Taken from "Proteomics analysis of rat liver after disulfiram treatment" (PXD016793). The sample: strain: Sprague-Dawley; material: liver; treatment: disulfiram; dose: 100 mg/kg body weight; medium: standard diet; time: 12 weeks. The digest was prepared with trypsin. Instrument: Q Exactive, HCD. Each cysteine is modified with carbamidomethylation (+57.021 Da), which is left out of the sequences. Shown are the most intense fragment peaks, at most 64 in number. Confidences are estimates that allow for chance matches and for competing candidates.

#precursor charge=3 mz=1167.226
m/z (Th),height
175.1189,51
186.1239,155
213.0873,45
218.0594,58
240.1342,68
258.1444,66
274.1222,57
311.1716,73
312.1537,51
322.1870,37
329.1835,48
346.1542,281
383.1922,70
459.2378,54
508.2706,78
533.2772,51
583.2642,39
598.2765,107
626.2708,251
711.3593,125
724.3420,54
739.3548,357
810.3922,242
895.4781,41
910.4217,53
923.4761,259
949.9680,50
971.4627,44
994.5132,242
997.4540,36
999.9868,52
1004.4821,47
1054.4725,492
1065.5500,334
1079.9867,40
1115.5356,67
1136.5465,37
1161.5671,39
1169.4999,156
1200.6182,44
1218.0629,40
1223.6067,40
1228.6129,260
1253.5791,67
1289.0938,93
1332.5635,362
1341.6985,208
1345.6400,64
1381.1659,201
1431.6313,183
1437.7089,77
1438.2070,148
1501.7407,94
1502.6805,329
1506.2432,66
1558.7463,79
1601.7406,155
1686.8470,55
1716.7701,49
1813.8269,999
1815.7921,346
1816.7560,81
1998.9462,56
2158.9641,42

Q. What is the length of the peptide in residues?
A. Length: 31 residues.

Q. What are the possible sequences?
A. GVTACHIALAAYLCGKPDVAVYDGSWSEWFR
Conf.: almost certain
Other possibilities: none close

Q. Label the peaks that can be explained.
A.
y1 175.1189
y2 322.1870
y3 508.2706
y5 724.3420
y6 910.4217
y7 997.4540
y8 1054.4725
y9 1169.4999
y10 1332.5635
y11 1431.6313
y12 1502.6805
y13 1601.7406
y14 1716.7701
y15 1813.8269
y16^2 971.4627
y17 1998.9462
y18 2158.9641
y18^2 1079.9867
y20^2 1218.0629
y21^2 1253.5791
y22^2 1289.0938
y23^2 1345.6400
y24^2 1381.1659
y25^2 1437.7089
y26^2 1506.2432
b3 258.1444
b4 329.1835
b6 626.2708
b7 739.3548
b8 810.3922
b9 923.4761
b10 994.5132
b11 1065.5500
b11^2 533.2772
b12 1228.6129
b13 1341.6985
b14 1501.7407
b15 1558.7463
b16 1686.8470
b18^2 949.9680
b23^2 1223.6067
b3-18 240.1342
b4-18 311.1716
a6 598.2765
a7 711.3593
a9 895.4781
a12 1200.6182
GK internal 186.1239
PD internal 213.0873
CG internal 218.0594
LC internal 274.1222
PDV internal 312.1537
CGK internal 346.1542
PDVA internal 383.1922
LCGK internal 459.2378
y25^2 M+1 1438.2070

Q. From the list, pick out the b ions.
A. b3, b4, b6, b7, b8, b9, b10, b11, b12, b13, b14, b15, b16, b18 and b23.

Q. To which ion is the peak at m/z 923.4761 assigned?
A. You are looking at b9 at m/z 923.4761, which corresponds to the first 9 residues (GVTACHIAL), charge 1+.

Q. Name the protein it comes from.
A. Thiosulfate sulfurtransferase (Tst, P24329), residues 251 to 281.

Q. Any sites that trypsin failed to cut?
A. No.